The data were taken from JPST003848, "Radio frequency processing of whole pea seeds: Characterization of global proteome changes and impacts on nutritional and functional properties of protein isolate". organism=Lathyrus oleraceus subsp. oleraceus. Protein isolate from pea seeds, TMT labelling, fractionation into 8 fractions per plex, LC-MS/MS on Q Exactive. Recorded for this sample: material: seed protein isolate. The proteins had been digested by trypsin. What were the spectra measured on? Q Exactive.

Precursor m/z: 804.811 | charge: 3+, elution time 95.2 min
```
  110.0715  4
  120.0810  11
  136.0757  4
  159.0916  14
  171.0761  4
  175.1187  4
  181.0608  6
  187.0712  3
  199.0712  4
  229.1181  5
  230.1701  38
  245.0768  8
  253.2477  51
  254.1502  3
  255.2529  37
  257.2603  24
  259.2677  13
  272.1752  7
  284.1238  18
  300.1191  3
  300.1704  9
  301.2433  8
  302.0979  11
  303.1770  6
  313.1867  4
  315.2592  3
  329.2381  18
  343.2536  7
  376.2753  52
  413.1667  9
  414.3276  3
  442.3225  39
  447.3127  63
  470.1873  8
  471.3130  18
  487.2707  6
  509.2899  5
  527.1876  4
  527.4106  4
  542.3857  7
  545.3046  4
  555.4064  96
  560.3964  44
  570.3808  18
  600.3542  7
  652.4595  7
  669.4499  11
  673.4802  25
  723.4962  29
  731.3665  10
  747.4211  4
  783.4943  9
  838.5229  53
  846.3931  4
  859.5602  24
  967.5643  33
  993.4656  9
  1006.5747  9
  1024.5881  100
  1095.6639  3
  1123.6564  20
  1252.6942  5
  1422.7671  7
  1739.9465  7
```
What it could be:
* [+229.1629]-VILPADEGVESTIWLLAK[+229.1629] - 99%
Formula: C107[13C]8H188N22[15N]2O31
Neutral mass: 2411.411 Da
Marked peaks:
1024.5881: b8+
555.4064: b3+
447.3127: y2+
838.5229: b6+
376.2753: y1+
560.3964: y3+
442.3225: b2+
230.1701: cleaved tag
967.5643: b7+
723.4962: b5+
673.4802: y4+
859.5602: y5+
1123.6564: b9+
329.2381: b1+
284.1238: int PAD
159.0916: imm W
302.0979: int DEG
1006.5747: b8-H2O+
300.1704: int IW
413.1667: int PADE
301.2433: a1+
470.1873: int PADEG
245.0768: int DE
652.4595: b4+
542.3857: y3-H2O+
1422.7671: b12-H2O+
1739.9465: b14+
272.1752: int IW-CO
1252.6942: b10+
229.1181: int VE
527.4106: a3+
1095.6639: a9+
414.3276: a2+
187.0712: int AD